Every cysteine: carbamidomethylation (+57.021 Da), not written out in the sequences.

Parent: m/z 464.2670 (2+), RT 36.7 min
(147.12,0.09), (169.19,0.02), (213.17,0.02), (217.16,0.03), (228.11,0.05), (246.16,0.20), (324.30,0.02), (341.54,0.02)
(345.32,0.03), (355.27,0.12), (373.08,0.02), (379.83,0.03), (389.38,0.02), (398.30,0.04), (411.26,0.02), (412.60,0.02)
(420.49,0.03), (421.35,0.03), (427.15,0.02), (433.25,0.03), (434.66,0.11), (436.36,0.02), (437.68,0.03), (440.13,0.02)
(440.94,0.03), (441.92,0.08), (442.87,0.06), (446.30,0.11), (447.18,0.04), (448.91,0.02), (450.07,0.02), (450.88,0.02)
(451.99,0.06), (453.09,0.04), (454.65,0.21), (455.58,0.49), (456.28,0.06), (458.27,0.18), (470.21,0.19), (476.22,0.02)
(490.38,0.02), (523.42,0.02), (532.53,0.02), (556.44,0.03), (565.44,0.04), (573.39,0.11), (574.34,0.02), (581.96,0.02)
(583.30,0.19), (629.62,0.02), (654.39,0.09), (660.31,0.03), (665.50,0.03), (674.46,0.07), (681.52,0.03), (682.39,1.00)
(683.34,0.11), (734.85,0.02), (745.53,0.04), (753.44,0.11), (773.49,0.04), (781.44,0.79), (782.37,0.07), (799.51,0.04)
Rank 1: [Delta:H(2)C(2)]-RGDDLVVK [85%]; else anything else [15%]
Mods: an acetaldehyde adduct on the N-terminus
Calculated monoisotopic mass: 926.5185 Da
Precursor error: +1.0 ppm
Intensity explained: 68%
Cleavages seen: 5 of 7
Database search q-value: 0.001
Protein match: Putative aldehyde dehydrogenase (SAV2122, Q99SD6)
Residues: 127-134
Order not shown by the fragments: R1-D3
Peak assignments:
147.12,y1+
246.16,y2+
345.32,y3+
355.27,b3+
455.58,p-H2O++
458.27,y4+
470.21,b4+
556.44,y5-NH3+
573.39,y5+
574.34,y5+ M+1
583.30,b5+
654.39,a6+
682.39,b6+
683.34,b6+ M+1
753.44,a7+
781.44,b7+
782.37,b7+ M+1

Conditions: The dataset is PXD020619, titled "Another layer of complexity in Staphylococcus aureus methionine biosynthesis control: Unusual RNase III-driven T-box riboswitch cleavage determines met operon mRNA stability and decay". Sample organism: Staphylococcus aureus subsp. aureus str. Newman. Cleavage enzyme: trypsin. Dissociation method: CID. Fragment tolerance: 0.5 m/z.